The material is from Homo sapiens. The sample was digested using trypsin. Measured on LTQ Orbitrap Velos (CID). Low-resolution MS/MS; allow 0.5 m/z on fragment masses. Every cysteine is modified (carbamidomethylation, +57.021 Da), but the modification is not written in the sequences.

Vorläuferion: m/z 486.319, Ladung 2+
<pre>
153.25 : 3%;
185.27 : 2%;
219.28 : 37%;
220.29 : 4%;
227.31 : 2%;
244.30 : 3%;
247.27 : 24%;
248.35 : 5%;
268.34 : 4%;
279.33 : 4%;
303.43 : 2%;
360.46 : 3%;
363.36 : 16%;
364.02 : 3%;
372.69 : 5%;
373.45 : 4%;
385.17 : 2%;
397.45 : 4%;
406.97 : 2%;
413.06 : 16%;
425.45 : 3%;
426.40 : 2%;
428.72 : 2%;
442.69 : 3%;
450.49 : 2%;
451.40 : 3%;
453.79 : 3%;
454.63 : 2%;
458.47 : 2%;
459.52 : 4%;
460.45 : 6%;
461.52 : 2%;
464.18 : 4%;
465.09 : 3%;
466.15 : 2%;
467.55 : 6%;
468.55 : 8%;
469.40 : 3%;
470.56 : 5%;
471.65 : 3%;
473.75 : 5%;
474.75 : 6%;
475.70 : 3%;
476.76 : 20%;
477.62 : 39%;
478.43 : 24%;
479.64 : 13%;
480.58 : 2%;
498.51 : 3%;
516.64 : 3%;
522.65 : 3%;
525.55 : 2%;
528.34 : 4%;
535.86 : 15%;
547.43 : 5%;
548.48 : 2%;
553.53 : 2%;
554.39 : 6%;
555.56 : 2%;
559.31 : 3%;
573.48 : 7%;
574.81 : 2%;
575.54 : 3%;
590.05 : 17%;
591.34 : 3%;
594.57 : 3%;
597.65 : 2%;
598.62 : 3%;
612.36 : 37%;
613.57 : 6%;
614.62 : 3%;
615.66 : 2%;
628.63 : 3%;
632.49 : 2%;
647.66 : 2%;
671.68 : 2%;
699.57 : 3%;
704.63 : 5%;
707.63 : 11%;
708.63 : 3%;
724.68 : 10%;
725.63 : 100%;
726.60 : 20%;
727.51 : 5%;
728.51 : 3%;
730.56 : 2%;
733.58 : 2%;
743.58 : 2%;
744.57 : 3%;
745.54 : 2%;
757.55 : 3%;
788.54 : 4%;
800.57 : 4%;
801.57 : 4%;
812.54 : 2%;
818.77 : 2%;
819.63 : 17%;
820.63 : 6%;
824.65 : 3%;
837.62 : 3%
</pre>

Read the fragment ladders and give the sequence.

Converting the precursor at m/z 486.319 (2+) to neutral mass gives 970.623 Da.

y ladder (C-terminus first), start = water + proton (19.018):
y? 153.25: +134.23 = a gap, not read here
y? 268.34: +115.09 = D
y? 478.43: +210.09 = possibly L/I + P
y? 612.36: +133.93 = a gap, not read here
y? 725.63: +113.27 = L/I
y? 824.65: +99.02 = V
Delta (MH+ - last y): 146.98 = F

Here is the b series, read from the N-terminus and starting from a proton (1.007):
b2 247.27: +246.26 = possibly D + M, or F + V, or M(+15.99) + V
b? 704.63: +457.36 = a gap, not read here
b? 819.63: +115.00 = D
(MH+ - H2O) less the final b ion: 133.99 = a gap, not read here

Sequence with mass gaps: FVL(133.93 Da)(210.09 Da)D(134.23 Da). Mass does not tell L from I, so L stands for either.

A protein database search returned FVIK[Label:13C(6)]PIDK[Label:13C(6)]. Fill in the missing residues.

K[Label:13C(6)] accounts for the 133.93 gap (calc. 134.115).
PI accounts for the 210.09 gap (calc. 210.137).
K[Label:13C(6)] accounts for the 134.23 gap (calc. 134.115).
The whole peptide comes to 970.625 Da, against 970.623 measured.

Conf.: very high
Interpreted peaks: 153.25 [y1] | 268.34 [y2] | 478.43 [y4] | 612.36 [y5] | 725.63 [y6] | 824.65 [y7] | 413.06 [y7^2] | 247.27 [b2] | 704.63 [b6] | 819.63 [b7] | 707.63 [y6-H2O] | 573.48 [b5-H2O] | 219.28 [a2] | 363.36 [y3-H2O or y6^2] | 477.62 [precursor-H2O^2] | 726.60 [y6 M+1] | 820.63 [b7 M+1]